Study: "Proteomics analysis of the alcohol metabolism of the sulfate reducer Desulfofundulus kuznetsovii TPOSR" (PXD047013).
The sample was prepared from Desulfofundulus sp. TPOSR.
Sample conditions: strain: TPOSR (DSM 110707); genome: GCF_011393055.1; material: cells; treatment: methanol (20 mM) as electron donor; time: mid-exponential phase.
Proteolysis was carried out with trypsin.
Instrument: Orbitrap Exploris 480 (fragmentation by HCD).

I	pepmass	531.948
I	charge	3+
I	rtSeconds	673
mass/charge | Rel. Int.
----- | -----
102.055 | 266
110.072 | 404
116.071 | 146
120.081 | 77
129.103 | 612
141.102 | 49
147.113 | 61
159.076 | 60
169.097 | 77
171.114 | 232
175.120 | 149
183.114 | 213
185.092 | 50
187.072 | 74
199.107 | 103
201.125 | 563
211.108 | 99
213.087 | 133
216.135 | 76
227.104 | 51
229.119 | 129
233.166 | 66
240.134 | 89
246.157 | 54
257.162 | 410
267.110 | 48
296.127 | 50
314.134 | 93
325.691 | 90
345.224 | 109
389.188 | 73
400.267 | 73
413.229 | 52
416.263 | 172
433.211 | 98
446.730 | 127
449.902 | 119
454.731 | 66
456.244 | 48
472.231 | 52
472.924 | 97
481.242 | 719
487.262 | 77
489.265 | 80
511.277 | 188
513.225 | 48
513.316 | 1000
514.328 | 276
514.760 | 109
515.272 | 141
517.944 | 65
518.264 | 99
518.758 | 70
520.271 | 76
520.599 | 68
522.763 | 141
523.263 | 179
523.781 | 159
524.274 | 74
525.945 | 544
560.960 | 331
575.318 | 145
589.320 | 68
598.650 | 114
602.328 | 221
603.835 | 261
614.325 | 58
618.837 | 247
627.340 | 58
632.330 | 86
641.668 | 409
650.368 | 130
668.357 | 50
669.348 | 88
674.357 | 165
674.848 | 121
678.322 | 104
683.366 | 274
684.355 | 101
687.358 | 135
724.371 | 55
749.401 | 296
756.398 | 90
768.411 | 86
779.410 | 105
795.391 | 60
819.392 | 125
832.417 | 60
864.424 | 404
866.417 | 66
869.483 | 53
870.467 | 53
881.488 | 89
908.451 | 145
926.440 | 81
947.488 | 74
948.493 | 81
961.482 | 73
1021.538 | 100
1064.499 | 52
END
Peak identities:
- y1, 175.120
- y2, 246.157
- y3, 345.224
- y4, 416.263
- y5, 513.316
- y5²⁺, 257.162
- y6, 650.368
- y6²⁺, 325.691
- y7, 779.410
- y8, 908.451
- y8²⁺, 454.731
- y9, 1021.538
- y9²⁺, 511.277
- y10²⁺, 575.318
- y11²⁺, 618.837
- y12²⁺, 683.366
- b2, 229.119
- b12²⁺, 674.848
- y12-H2O²⁺, 674.357
- y13-NH3²⁺, 724.371
- b2-H2O, 211.108
- b6-H2O, 668.357
- b6-NH3, 669.348
- b8-H2O, 926.440
- b9-NH3, 1064.499
- a1, 102.055
- a2, 201.125
- precursor-H2O³⁺, 525.945
- H immonium, 110.072
ID: EVESKLEEHPAVAR [0.99]
PTMs: none
Elemental formula: C68H112N20O24
Calculated mass: 1592.8158 Da
Share of listed intensity explained: 40%
Cleavages seen: 12 of 13
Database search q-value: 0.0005
From protein: acetate--CoA ligase (SAMN02745219_02301, A0A1M6IEE4)
Neutral mass: 1592.822 Da
Termini: one end was not made by the enzyme